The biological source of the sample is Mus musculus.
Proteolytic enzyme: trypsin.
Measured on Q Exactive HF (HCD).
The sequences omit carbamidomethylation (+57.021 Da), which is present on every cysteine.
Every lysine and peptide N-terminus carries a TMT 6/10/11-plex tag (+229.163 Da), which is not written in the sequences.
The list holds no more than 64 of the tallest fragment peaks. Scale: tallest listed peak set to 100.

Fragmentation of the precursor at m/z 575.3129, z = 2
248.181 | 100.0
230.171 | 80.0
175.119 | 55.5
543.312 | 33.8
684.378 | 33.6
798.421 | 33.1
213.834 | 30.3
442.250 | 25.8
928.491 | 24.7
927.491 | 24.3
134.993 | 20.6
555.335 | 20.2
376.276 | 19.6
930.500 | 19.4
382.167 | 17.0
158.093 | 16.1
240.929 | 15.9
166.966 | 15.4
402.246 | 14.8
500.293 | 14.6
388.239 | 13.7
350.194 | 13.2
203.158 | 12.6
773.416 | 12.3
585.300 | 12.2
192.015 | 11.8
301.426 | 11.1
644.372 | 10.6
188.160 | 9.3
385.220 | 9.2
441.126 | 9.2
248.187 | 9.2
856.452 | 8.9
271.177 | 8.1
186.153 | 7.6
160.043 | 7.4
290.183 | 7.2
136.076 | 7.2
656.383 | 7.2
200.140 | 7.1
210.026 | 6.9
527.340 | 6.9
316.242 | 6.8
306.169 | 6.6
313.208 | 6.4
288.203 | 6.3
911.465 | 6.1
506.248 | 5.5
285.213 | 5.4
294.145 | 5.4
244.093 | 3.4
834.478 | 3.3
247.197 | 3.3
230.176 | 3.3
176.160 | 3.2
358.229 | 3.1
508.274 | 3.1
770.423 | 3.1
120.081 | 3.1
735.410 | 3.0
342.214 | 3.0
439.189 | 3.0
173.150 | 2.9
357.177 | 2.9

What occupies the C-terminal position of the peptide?
Residue: arginine (R).

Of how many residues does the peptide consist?
7 amino acid residues.

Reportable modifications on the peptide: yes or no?
Yes. To report: oxidation on M1.

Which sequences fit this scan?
{"M[Oxidation]ELENIR": "very strong, 99%"}

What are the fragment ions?
y_1-NH3 (158.09), y_1 (175.12), intact tag (230.17), y_2-NH3 (271.18), y_2 (288.20), y_3-NH3 (385.22), y_3 (402.25), b_2-CH4SO (442.25), b_2 (506.25), precursor-CH4SO++ (543.31), b_3-CH4SO (555.34), y_5 (644.37), b_4-CH4SO (684.38), y_6 (773.42), b_5-CH4SO (798.42)